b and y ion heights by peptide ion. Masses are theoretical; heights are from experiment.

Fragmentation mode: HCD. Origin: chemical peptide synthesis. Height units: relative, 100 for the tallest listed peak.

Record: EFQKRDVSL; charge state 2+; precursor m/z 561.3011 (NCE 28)
132.102 16 y1
219.134 67 y2
277.118 16 b2
318.202 7 y3
345.190 1 b5++
359.216 3 y6++
402.704 28 b6++
405.177 7 b3
423.246 41 y7++
433.229 1 y4
452.238 38 b7++
495.754 100 b8++
496.780 85 y8++
533.272 1 b4
589.330 41 y5
689.373 6 b5
717.425 53 y6
804.400 20 b6
845.484 50 y7
903.468 20 b7
990.500 6 b8
992.552 2 y8

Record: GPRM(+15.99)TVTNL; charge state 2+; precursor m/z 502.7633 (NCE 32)
132.102 29 y1
246.145 56 y2
280.136 12 b5++
311.183 9 b3
329.671 16 b6++
347.193 16 y3
380.195 24 b7++
437.216 15 b8++
458.218 10 b4
559.266 43 b5
658.334 100 b6
759.382 75 b7
873.425 38 b8

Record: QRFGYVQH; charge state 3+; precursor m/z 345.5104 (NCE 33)
156.077 100 y1
284.135 7 y2
285.167 9 b2
383.204 15 y3
489.257 14 b4
652.320 4 b5
751.389 5 b6

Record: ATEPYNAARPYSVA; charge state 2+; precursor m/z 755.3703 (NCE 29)
173.092 17 b2
189.123 13 y2
276.155 3 y3
302.135 6 b3
399.187 1 b4
536.271 18 y5
604.807 66 y11++
661.312 4 b12++
669.328 2 y12++
676.294 2 b6
692.373 17 y6
710.846 2 b13++
763.410 39 y7
834.447 34 y8
948.490 51 y9
974.469 20 b9
1111.553 23 y10
1208.606 100 y11
1234.585 4 b11
1321.617 6 b12
1337.648 7 y12

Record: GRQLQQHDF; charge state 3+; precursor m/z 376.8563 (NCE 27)
166.086 5 y1
171.598 2 b3++
214.130 19 b2
281.113 3 y2
342.188 100 b3
418.172 19 y3
455.272 29 b4
482.241 6 b8++
546.231 7 y4
583.331 4 b5
674.289 5 y5
711.390 3 b6

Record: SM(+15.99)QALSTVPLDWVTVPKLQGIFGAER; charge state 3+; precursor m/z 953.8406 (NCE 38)
175.119 15 y1
188.103 2 y3++
235.075 47 b2
363.133 48 b3
375.199 3 y3
432.220 8 y4
434.170 36 b4
547.254 5 b5
559.819 1 y10++
579.289 10 y5
608.346 8 y11++
692.373 3 y6
749.394 14 y7
850.978 1 y15++
877.453 10 y8
908.491 2 y16++
990.537 12 y9
1013.560 3 y18++
1118.632 4 y10
1215.684 100 y11
1314.753 13 y12
1415.801 33 y13
1514.869 12 y14
1700.948 7 y15
1815.975 2 y16

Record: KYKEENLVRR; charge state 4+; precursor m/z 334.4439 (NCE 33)
166.114 3 y2++
175.119 58 y1
215.648 7 y3++
272.190 15 y4++
292.166 8 b2
329.211 34 y5++
331.220 4 y2
348.537 3 y8+++
393.733 39 y6++
402.891 3 y9+++
430.288 6 y3
458.254 100 y7++
522.301 65 y8++
543.373 2 y4
657.415 3 y5
786.458 3 y6

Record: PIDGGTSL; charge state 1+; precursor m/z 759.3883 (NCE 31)
211.144 32 b2
219.134 14 y2
320.182 7 y3
326.171 100 b3
383.193 22 b4
434.225 5 y5
440.214 18 b5
541.262 24 b6
549.251 15 y6
628.294 19 b7
662.336 7 y7